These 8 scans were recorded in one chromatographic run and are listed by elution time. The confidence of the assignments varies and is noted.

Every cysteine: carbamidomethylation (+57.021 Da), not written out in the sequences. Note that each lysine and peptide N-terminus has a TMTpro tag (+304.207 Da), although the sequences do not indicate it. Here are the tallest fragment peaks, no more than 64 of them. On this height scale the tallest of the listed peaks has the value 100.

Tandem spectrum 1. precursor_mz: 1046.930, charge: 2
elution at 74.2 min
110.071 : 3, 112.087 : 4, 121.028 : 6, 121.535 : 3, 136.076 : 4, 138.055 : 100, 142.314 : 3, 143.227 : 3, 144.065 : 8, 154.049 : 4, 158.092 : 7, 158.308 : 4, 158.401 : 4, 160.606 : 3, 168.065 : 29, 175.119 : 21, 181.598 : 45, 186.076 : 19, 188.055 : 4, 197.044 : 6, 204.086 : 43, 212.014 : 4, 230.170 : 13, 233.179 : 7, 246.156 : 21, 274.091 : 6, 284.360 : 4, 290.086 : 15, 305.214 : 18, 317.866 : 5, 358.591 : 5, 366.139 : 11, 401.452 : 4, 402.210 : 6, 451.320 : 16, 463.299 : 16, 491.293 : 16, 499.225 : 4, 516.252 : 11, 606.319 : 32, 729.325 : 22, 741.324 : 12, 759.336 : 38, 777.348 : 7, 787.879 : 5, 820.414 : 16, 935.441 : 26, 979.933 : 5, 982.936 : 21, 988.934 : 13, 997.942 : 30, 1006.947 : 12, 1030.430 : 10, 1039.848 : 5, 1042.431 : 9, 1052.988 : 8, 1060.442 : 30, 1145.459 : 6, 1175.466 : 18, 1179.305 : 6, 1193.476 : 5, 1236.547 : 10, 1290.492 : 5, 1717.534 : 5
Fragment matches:
y1 +R	175.119
y2 +A	246.156
b1 +W	491.293
b2 +D	606.319
b4 +VD	820.414
b5 +D	935.441
b7 +WD	1236.547
y1-NH3	158.092
y4-H3PO4	402.210
y5-H3PO4	516.252
y7-H3PO4	759.336
y9-H3PO4	1060.442
y10-H3PO4	1175.466
y11-H3PO4	1290.492
a1	463.299
parent-H3PO4++	997.942
imm(R-NH3)	112.087
whole tag	305.214
Proposed peptides:
- WDVDDWDNENS(ph)SAR 75%
- WDVDDWDNENSS(ph)AR 25%
The doubt is over which residue is modified.
Taxon: Mus musculus

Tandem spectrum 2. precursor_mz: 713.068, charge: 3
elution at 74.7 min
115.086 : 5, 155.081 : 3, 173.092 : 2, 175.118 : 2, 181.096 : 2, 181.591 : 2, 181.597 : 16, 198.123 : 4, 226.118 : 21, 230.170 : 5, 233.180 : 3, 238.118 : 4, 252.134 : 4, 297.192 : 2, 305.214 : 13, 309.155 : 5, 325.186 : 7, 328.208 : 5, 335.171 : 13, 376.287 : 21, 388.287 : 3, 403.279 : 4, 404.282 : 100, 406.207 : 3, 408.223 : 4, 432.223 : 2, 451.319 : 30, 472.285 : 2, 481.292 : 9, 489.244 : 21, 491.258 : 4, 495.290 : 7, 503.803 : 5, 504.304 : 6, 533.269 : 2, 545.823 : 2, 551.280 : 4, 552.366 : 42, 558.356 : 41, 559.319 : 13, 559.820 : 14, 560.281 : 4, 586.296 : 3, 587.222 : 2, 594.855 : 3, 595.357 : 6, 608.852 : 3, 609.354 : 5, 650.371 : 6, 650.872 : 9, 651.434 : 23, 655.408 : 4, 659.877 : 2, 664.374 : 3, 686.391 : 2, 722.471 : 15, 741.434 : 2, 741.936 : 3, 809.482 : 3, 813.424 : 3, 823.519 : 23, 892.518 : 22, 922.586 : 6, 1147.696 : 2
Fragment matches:
y1 +K	451.319
y2 +T	552.366
y3 +V	651.434
y4 +A	722.471
y5 +T	823.519
y6 +V	922.586
y8 +PQ	1147.696
b1 +V	404.282
b3 +PG	558.356
b4 +P	655.408
b6 +PG	809.482
y12-H3PO4++	741.434
b7-H3PO4	892.518
a1	376.287
internal-PG	155.081
internal-TA	173.092
internal-PQ-CO	198.123
internal-PQ	226.118
internal-PGP	252.134
internal-GPPG	309.155
internal-PQV	325.186
internal-PGPPG	406.207
internal-PGPPGT(ph)	587.222
whole tag	305.214
y12-H3PO4++ isotope	741.936
Proposed peptides:
- VPGPPGT(ph)PQVTAVTK 99%
Modified residues: phosphorylation on T7
Taxon: Mus musculus
Order not fixed by the main ion series: P2-G3, P5-G6, P8-Q9

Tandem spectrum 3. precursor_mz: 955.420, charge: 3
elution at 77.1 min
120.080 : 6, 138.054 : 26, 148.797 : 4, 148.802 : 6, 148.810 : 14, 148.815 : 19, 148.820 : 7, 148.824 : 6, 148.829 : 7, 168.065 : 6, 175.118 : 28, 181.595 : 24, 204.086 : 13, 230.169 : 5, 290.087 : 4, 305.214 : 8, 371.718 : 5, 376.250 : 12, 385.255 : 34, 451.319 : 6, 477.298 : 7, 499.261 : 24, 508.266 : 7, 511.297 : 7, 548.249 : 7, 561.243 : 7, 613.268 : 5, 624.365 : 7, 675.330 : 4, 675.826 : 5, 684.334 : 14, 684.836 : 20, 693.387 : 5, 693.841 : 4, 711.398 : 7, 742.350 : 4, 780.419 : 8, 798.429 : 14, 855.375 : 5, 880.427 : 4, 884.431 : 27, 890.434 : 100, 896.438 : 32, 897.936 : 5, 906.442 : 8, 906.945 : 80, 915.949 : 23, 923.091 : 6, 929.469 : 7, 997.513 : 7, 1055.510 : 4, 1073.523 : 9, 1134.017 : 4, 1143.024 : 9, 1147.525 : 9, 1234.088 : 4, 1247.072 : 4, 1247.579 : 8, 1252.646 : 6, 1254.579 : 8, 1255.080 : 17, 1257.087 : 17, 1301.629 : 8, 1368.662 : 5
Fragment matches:
y1 +R	175.118
y3 +PL	385.255
y10++	548.249
b1 +A	376.250
b2 +T	477.298
b3 +F	624.365
b4 +S	711.398
b5 +S	798.429
b6 +M	929.469
b8 +SG	1073.523
b10 +LD	1301.629
y5-H3PO4	511.297
y10-H3PO4	997.513
y10-H3PO4++	499.261
b4-H2O	693.387
b5-H2O	780.419
b8-H2O	1055.510
imm(F)	120.080
whole tag	305.214
Proposed peptides:
- ATFSSMSGLDS(ph)VSDSGEGRGS(ph)PLR 50%
- ATFSSMSGLDSVS(ph)DSGEGRGS(ph)PLR 40%
- ATFSSMSGLDS(ph)VSDS(ph)GEGRGSPLR 5%
The doubt is over which residue is modified.
Taxon: Mus musculus

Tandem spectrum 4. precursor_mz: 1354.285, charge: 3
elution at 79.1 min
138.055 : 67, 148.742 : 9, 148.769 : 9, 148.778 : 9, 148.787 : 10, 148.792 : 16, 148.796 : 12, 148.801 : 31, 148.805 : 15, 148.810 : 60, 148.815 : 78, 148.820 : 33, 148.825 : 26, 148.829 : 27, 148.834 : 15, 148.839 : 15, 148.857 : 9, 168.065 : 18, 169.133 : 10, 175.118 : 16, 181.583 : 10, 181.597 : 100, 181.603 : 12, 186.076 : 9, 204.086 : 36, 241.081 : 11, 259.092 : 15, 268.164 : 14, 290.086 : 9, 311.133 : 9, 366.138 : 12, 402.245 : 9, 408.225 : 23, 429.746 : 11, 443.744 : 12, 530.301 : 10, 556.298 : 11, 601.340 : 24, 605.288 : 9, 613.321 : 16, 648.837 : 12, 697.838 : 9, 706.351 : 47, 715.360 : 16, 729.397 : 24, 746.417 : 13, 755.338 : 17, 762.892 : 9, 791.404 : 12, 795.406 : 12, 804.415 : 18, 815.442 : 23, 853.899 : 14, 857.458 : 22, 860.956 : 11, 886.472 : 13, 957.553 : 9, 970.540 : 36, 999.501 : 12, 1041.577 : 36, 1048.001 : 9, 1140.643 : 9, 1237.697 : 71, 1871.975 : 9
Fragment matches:
y1 +R	175.118
y3 +QV	402.245
y4 +Q	530.301
y5 +A	601.340
y6 +Q	729.397
y7 +Q	857.458
y8 +L	970.540
y9 +A	1041.577
y10 +V	1140.643
y11 +P	1237.697
b4	746.417
b5-H3PO4	815.442
b5-H3PO4++	408.225
b6-H3PO4	886.472
b6-H3PO4++	443.744
b9-H3PO4++	605.288
b12-H3PO4++	755.338
internal-PVA	268.164
Proposed peptides:
- RGNNS(ph)AVGS(ph)NADLTIEEDEEEEPVALQQAQQVR 98%
Modified residues: phosphorylation on S5 and phosphorylation on S9
Taxon: Mus musculus
Order not fixed by the main ion series: R1-N4, S5-E22, Q31-V32

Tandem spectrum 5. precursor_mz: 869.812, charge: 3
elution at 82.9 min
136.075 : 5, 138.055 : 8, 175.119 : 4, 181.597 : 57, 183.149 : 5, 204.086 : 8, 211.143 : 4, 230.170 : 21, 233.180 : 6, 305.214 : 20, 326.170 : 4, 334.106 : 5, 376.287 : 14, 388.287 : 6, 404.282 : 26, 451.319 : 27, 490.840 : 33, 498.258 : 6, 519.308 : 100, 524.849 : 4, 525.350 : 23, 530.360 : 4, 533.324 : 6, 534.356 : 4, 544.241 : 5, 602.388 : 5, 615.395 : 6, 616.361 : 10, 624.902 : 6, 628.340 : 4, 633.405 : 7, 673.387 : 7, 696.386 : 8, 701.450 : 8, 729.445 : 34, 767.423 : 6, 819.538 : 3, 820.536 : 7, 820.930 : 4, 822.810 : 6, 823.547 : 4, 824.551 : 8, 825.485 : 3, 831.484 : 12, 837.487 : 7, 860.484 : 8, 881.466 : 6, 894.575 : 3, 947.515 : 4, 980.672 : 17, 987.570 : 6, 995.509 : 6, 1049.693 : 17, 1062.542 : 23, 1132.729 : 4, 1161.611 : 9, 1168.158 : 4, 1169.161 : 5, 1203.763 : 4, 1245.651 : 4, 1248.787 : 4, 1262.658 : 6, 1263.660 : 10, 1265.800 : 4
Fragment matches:
y1 +K	451.319
y3 +PK	980.672
y3++	490.840
y6++ +PTS(ph)	673.387
b1 +V	404.282
b2 +D	519.308
b3 +P	616.361
b4 +I	729.445
b5 +M	860.484
b6 +S	947.515
b7 +D	1062.542
b8 +V	1161.611
b9 +T	1262.658
y4-H3PO4	1049.693
y4-H3PO4++	525.350
y10-H3PO4++	825.485
a1	376.287
a4	701.450
internal-PI-CO	183.149
internal-PI	211.143
internal-DPI	326.170
internal-MSD	334.106
internal-PK	530.360
internal-PIMSD	544.241
whole tag	305.214
Proposed peptides:
- VDPIMSDVTPTS(ph)PKK 90%
- VDPIMSDVT(ph)PTSPKK 5%
The doubt is over which residue is modified.
Modified residues: phosphorylation on S12
Taxon: Mus musculus
Order not fixed by the main ion series: P10-S12, P13-K14

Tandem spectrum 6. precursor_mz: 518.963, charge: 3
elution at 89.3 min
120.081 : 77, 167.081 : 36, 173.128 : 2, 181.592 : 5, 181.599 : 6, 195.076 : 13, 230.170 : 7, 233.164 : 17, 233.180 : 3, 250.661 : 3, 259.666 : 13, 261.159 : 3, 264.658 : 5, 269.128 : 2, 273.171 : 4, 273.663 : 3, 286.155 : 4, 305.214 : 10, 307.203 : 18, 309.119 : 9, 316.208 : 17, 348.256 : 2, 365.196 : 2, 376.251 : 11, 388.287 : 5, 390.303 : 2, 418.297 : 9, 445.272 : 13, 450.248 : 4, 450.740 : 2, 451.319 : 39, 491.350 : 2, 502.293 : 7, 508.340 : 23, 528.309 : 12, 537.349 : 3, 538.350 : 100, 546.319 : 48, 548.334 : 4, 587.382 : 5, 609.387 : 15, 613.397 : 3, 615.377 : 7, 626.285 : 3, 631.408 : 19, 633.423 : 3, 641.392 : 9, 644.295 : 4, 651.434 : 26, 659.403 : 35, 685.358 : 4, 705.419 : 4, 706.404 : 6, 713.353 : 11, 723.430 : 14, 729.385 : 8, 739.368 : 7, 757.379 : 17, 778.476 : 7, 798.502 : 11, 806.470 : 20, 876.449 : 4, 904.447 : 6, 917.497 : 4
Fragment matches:
y1 +K	451.319
y2 +S	538.350
y3 +L	651.434
y4 +F	798.502
b1 +A	376.251
b3 +S(ph)T	644.295
b4 +I	757.379
b5 +F	904.447
y3-H2O	633.423
b2-H3PO4	445.272
b3-H3PO4	546.319
b3-H2O	626.285
b4-H3PO4	659.403
b4-H2O	739.368
b5-H3PO4	806.470
a1	348.256
a4	729.385
a5	876.449
internal-IF-CO	233.164
internal-IF	261.159
imm(F)	120.081
whole tag	305.214
Proposed peptides:
- AS(ph)TIFLSK 98%
Modified residues: phosphorylation on S2
Order not fixed by the main ion series: S2-T3

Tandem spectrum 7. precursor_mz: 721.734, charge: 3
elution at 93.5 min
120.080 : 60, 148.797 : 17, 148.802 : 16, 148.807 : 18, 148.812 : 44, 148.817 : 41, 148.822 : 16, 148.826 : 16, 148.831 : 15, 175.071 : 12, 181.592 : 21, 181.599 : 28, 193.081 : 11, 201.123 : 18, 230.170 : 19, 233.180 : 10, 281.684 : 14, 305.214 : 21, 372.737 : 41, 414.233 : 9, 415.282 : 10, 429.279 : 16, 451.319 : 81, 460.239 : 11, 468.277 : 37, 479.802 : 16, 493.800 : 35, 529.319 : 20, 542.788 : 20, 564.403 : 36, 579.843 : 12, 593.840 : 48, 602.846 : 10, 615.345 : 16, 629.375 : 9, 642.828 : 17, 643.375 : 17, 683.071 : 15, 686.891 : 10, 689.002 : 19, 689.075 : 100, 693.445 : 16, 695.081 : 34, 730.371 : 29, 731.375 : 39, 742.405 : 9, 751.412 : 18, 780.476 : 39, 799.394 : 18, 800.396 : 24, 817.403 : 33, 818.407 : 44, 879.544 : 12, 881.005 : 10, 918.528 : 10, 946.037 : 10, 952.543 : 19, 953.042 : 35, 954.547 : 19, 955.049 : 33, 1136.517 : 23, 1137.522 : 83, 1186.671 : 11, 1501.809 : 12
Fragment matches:
y1 +K	451.319
y2 +L	564.403
y3 +E	693.445
y4 +S	780.476
y5 +V	879.544
b2++ +TR	281.684
b6++	542.788
b8++ +AE	642.828
b11++ +VSE	800.396
b4-H3PO4++	372.737
b5-H3PO4++	429.279
b6-H3PO4++	493.800
b7-H3PO4++	529.319
b8-H3PO4	1186.671
b8-H3PO4++	593.840
b9-H3PO4++	643.375
b10-H3PO4++	686.891
b11-H3PO4	1501.809
b11-H3PO4++	751.412
parent-H3PO4+++	689.075
whole tag	305.214
Proposed peptides:
- TRLS(ph)LEAEVSELK 98%
Modified residues: phosphorylation on S4
Taxon: Mus musculus
Order not fixed by the main ion series: T1-R2, L3-E6, A7-E8

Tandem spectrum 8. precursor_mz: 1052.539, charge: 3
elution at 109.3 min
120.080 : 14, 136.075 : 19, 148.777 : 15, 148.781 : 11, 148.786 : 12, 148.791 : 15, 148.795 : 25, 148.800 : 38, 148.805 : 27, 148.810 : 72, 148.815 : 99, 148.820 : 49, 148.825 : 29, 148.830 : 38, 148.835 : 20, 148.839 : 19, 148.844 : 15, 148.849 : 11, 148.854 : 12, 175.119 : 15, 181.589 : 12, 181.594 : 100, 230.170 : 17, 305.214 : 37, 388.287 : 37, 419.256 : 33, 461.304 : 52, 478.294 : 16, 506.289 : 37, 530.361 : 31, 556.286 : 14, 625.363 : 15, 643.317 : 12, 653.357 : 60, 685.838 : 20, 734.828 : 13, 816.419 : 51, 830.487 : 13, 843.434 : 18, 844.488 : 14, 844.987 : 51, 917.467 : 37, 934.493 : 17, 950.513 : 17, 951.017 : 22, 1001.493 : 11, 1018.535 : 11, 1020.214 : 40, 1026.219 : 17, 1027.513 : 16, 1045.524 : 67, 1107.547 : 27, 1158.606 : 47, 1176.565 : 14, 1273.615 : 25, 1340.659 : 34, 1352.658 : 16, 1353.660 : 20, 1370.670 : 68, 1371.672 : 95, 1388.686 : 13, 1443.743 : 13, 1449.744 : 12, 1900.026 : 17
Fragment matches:
y1 +R	175.119
y4 +SFF	556.286
y5 +S	643.317
y7 +SL	843.434
y9 +TY	1107.547
y12++ +PPS(ph)	734.828
b1 +N	419.256
b2 +S	506.289
b3 +F	653.357
b4 +Y	816.419
b5 +T	917.467
b6 +Q	1045.524
b7 +L	1158.606
b9++ +PK	844.488
y10-H3PO4	1176.565
y11-H3PO4	1273.615
y12-H3PO4	1370.670
y12-H3PO4++	685.838
y14-H3PO4	1900.026
y14-H3PO4++	950.513
b6-H2O	1027.513
a2	478.294
a3	625.363
imm(F)	120.080
imm(Y)	136.075
whole tag	305.214
y14-H3PO4++ isotope	951.017
y12-H3PO4 isotope	1371.672
Proposed peptides:
- NSFYTQLPKPPS(ph)TYSLSSFFR 95%
Modified residues: phosphorylation on S12
Taxon: Mus musculus
Order not fixed by the main ion series: P8-K9, P10-S12, T13-Y14, S15-L16, S18-F20

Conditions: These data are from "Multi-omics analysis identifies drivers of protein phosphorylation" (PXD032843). Derived from Mus musculus. The sample: strain: Collaborative Cross strains (mixed in multiplex); material: heart; treatment: fasted 6 hours; extract: Fe-NTA phosphopeptide enrichment; multiplexed samples: male and female mice of 58 Collaborative Cross strains plus pooled reference. Proteolysis: trypsin. MS2 fragmentation method: HCD.